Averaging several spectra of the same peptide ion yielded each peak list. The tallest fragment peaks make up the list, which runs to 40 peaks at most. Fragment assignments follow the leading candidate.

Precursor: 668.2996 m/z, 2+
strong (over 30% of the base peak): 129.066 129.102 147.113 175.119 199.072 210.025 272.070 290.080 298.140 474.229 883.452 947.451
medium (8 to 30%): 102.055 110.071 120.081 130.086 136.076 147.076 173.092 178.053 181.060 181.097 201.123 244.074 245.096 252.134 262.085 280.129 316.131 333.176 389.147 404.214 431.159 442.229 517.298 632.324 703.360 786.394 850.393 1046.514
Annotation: 147.113 y1, 333.176 y3, 404.214 y4, 517.298 y5, 632.324 y6, 703.360 y7, 850.393 y8, 947.451 y9, 474.229 y9^2, 1046.514 y10, 290.080 b2, 389.147 b3, 129.102 y1-H2O, 130.086 y1-NH3, 786.394 y8-CH4SO, 883.452 y9-CH4SO, 442.229 y9-CH4SO^2, 272.070 b2-H2O, 102.055 a1, 262.085 a2, 129.066 int(AG), 245.096 int(PM(+15.99)), 316.131 int(PM(+15.99)A), 431.159 int(PM(+15.99)AD)
Likeliest peptide: EC(+57.02)VPM(+15.99)ADLAGEK
Conf.: 0.99
Modifications: carbamidomethylation on C2 and oxidation on M5 | Elemental formula: C54H90N14O21S2 | Matched intensity: 71% | Protein match: DNA-binding transcriptional dual regulator OxyR (oxyR, P0ACQ4) | Taxon: Escherichia coli

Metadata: Sample source (organism): Escherichia coli. Note that fragmentation was by HCD.